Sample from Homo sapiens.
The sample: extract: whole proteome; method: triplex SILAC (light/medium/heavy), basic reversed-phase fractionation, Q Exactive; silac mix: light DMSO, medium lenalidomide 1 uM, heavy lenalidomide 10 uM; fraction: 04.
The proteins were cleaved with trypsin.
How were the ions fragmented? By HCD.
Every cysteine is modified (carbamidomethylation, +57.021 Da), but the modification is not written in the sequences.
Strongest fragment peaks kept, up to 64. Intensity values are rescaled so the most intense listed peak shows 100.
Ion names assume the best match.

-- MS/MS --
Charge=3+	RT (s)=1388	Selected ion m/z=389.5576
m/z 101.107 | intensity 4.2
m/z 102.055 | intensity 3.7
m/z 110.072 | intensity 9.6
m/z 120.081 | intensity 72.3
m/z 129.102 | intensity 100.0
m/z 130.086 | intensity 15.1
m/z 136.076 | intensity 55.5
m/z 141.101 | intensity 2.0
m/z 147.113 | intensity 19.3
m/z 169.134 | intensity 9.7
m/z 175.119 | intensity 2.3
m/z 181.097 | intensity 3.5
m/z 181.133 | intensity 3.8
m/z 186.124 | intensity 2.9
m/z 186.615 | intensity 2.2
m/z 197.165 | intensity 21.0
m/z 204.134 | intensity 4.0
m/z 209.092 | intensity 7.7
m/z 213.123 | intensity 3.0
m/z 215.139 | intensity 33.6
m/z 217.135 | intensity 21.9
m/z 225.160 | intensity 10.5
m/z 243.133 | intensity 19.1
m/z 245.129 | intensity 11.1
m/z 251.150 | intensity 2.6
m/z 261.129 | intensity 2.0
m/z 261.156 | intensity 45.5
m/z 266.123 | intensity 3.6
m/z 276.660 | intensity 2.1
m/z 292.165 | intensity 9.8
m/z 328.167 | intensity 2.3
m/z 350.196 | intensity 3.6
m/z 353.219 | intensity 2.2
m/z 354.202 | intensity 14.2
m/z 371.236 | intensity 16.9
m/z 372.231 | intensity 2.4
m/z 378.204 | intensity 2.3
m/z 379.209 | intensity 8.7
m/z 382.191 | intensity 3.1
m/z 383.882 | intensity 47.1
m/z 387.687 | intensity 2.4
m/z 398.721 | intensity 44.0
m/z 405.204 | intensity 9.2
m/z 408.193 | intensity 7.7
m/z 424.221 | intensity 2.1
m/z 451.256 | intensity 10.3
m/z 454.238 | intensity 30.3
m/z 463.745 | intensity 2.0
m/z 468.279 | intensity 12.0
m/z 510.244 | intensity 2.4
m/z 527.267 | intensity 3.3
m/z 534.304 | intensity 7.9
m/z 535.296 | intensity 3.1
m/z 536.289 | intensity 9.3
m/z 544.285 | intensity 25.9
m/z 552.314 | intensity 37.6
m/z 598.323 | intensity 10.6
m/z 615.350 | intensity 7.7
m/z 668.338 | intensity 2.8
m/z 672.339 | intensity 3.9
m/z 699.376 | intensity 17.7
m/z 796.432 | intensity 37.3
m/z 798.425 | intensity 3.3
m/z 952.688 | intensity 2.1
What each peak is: 129.102: y1-H2O | 120.081: imm F | 136.076: imm Y | 383.882: precursor-NH3(3+) | 261.156: y3 | 398.721: y7(2+) | 552.314: y5 | 796.432: y7 | 215.139: internal IE-CO | 454.238: y8-H2O(2+) | 217.135: internal PF-CO | 147.113: y1 | 243.133: internal IE | 699.376: y6 | 130.086: y1-NH3 | 354.202: b3-NH3 | 468.279: b4 | 245.129: internal PF | 598.323: b5-NH3 | 225.160: b2-NH3 | 451.256: b4-NH3 | 292.165: internal YK | 536.289: internal PFYK | 408.193: internal PFY | 615.350: b5 | 101.107: a1 | 204.134: y2 | 102.055: imm E | 350.196: y6(2+) | 535.296: y5-NH3 | 186.124: y2-H2O | 186.615: y4-NH3(2+) | 353.219: b3-H2O | 276.660: y5(2+)
Best candidate: KIEPFYKGGK - 99%
Mass error: +1.2 ppm | Share of listed intensity explained: 81% | Backbone bonds with an ion: 6 of 9 | From protein: Transducin beta-like protein 3 (TBL3, Q12788) | Protein positions: 20-29 | Protein's organism: Homo sapiens | Residues the ladder does not order: K1-E3, Y6-K7